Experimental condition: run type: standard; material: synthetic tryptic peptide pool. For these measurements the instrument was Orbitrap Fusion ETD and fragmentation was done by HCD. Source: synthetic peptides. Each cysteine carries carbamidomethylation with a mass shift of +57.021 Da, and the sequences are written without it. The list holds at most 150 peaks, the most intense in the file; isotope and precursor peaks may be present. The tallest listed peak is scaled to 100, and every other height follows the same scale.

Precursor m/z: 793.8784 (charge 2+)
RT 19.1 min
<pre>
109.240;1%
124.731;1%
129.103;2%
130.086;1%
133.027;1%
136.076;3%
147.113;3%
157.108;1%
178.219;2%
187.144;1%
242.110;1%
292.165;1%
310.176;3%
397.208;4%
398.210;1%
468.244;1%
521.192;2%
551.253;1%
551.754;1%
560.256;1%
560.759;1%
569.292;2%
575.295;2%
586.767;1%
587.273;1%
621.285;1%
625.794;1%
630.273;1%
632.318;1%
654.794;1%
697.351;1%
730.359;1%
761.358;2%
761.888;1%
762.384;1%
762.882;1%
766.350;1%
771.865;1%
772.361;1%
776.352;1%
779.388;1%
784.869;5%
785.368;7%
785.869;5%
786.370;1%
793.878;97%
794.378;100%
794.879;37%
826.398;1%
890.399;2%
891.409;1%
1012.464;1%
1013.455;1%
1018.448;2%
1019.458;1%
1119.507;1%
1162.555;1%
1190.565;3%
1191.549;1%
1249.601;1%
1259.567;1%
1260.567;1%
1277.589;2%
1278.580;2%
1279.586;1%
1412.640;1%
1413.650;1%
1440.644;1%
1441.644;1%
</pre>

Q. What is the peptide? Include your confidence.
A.
- RSMTVGEEQTASYK, 0.99

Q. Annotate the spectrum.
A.
* 129.103 = y1-H2O
* 130.086 = y1-NH3
* 136.076 = Imm-Y
* 147.113 = y1
* 292.165 = y2-H2O
* 310.176 = y2
* 397.208 = y3
* 398.210 = y3 M+1
* 468.244 = y4
* 551.253 = b10-H2O 2+
* 551.754 = b10-H2O 2+ M+1
* 560.256 = b10 2+
* 560.759 = b10 2+ M+1
* 569.292 = y5
* 575.295 = b5
* 586.767 = b11-H2O 2+
* 587.273 = b11-NH3 2+
* 632.318 = b6
* 697.351 = y6
* 761.358 = b7
* 784.869 = prec-H2O 2+
* 785.368 = prec-NH3 2+
* 785.869 = prec-NH3 2+ M+1
* 786.370 = prec-NH3 2+ M+2
* 793.878 = prec 2+
* 794.378 = prec 2+ M+1
* 794.879 = prec 2+ M+2
* 826.398 = y7
* 890.399 = b8
* 891.409 = b8 M+1
* 1012.464 = y9
* 1013.455 = y9 M+1
* 1018.448 = b9
* 1019.458 = b9 M+1
* 1119.507 = b10
* 1259.567 = b12-H2O
* 1260.567 = b12-H2O M+1
* 1277.589 = b12
* 1278.580 = b12 M+1
* 1279.586 = b12 M+2
* 1412.640 = y13-H2O
* 1413.650 = y13-H2O M+1
* 1440.644 = b13
* 1441.644 = b13 M+1